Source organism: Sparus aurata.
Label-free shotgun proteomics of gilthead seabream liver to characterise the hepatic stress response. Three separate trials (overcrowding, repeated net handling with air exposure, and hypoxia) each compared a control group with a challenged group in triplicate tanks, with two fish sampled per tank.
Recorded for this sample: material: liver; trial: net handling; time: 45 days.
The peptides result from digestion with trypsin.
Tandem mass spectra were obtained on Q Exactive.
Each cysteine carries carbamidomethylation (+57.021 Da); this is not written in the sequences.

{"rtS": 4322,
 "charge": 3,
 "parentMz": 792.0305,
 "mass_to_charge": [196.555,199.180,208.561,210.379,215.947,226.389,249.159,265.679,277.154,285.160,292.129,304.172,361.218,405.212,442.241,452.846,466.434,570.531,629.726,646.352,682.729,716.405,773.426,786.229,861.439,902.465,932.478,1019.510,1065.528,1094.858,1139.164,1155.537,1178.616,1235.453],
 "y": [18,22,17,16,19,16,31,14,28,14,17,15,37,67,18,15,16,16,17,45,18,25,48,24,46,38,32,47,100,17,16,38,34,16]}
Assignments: 199.18 a2+ | 361.22 y3+ | 646.35 y6+ | 861.44 y8+ | 932.48 y9+ | 1019.51 y10+
Proposed sequence: ILQSCGGNSMGSYSASQGIDSVR
Confidence in the match: 0.60